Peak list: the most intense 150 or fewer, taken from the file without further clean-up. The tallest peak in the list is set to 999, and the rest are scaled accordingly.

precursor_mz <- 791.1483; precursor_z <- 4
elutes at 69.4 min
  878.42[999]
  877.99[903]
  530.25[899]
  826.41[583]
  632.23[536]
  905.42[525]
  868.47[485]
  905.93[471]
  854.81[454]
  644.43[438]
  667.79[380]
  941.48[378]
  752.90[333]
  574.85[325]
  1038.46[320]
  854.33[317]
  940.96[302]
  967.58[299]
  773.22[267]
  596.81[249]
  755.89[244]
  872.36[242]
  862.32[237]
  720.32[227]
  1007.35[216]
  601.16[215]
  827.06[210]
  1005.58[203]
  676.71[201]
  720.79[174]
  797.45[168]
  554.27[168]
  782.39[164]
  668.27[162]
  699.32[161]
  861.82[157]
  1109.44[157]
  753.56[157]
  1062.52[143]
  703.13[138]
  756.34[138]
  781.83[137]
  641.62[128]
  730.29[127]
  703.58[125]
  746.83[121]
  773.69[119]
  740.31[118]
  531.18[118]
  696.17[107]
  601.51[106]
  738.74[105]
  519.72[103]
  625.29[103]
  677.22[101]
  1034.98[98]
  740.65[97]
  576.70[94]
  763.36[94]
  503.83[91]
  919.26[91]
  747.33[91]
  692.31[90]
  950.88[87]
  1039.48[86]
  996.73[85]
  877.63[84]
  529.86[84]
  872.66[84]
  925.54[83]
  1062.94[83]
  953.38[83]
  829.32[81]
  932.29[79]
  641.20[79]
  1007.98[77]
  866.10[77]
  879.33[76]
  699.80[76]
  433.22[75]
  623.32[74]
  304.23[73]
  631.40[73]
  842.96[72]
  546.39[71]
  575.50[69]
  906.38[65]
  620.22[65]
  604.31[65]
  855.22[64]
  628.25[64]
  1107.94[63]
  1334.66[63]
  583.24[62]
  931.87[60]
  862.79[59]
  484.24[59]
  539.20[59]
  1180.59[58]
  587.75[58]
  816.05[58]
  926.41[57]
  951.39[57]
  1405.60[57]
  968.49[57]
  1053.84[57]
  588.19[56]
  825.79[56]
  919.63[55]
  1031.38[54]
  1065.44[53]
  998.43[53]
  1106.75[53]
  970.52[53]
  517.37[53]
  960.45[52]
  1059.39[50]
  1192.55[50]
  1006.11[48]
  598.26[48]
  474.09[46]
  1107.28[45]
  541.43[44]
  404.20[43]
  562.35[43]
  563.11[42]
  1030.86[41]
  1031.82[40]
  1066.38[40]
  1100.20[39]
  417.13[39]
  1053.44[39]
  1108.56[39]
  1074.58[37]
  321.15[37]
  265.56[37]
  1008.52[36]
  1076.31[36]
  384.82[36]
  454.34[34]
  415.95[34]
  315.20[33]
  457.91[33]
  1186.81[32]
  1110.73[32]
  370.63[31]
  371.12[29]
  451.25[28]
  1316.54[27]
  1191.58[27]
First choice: VLHDAYPELNEASAFDQIDK(tmtpro)APEER
ID confidence: near certain, 99%
Close rivals: none
Elemental formula: C133[13C]7H214N34[15N]2O47 | Precursor error: +0.1 ppm | Bonds covered: 15 of 24 | Neutral mass: 3160.564 Da
Fragment ions:
| m/z | ion |
|---|---|
| 304.23 | y2 |
| 433.22 | y3 |
| 530.25 | y4 |
| 601.16 | y5 |
| 752.90 | y10^2 |
| 826.41 | y11^2 |
| 862.32 | y12^2 |
| 905.42 | y13^2 |
| 941.48 | y14^2 |
| 1005.58 | y15^2 |
| 1062.52 | y16^2 |
| 699.32 | b6 |
| 925.54 | b8 |
| 1038.46 | b9 |
| 519.72 | b9^2 |
| 576.70 | b10^2 |
| 641.62 | b11^2 |
| 676.71 | b12^2 |
| 720.32 | b13^2 |
| 755.89 | b14^2 |
| 829.32 | b15^2 |
| 950.88 | b17^2 |
| 1007.35 | b18^2 |
| 854.81 | b20^3 |
| 583.24 | y5-H2O |
| 667.79 | b12-H2O^2 |
| 746.83 | b14-H2O^2 or y17^3 |
| 996.73 | b24^3 or y15-H2O^2 |
| 531.18 | y4 13C |
| 926.41 | b8 13C |
| 1039.48 | b9 13C |

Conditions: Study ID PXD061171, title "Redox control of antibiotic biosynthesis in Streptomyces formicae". Sample origin: Streptomyces formicae. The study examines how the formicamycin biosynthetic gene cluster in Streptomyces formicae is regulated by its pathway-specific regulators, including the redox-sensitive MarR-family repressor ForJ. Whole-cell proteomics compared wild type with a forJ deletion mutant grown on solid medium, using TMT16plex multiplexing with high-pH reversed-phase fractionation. The digesting enzyme was trypsin. The instrument in this experiment was Orbitrap Eclipse; ions were fragmented by CID. Fragments were measured at unit resolution, so match them within 0.5 m/z.